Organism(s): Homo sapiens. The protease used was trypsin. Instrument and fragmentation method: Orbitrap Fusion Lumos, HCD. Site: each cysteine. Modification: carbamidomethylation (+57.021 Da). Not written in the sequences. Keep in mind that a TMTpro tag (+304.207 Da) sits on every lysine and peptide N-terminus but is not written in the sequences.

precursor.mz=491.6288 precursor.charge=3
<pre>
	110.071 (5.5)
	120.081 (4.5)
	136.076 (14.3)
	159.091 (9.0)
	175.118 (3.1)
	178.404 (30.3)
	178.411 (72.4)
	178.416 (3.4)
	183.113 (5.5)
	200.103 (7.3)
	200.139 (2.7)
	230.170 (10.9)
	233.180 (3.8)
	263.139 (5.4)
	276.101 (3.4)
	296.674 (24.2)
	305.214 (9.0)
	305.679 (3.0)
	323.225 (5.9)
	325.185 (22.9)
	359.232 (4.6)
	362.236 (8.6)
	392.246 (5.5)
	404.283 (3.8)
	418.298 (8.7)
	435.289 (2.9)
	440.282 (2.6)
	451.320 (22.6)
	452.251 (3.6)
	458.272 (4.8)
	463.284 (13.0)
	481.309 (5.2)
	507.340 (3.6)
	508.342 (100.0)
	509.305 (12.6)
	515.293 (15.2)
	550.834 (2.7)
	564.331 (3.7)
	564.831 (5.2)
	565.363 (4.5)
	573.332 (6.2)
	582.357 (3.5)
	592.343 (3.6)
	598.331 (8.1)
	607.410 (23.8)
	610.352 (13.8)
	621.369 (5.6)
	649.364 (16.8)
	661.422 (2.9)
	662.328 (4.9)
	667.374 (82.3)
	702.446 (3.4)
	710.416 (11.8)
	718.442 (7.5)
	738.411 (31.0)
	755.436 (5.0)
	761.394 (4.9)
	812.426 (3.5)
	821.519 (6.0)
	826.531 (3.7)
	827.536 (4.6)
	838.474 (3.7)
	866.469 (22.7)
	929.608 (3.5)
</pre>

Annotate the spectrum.
y_1 +K (451.320); y_2 +G (508.342); y_3 +V (607.410); b_1 +G (362.236); b_2 +F (509.305); b_3 +T (610.352); b_4 +G (667.374); b_5 +A (738.411); b_6 +Q (866.469); y_4-NH3 (718.442); b_3-H2O (592.343); b_4-H2O (649.364); a_2 (481.309); a_3 (582.357); a_5 (710.416); a_6 (838.474); int(AQ) (200.103); imm F (120.081); tag ion (305.214)

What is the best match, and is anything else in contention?
GFTGAQVGK 99%

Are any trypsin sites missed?
No, none.

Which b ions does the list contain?
b1, b2, b3, b4, b5 and b6.

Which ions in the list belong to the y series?
y1, y2 and y3.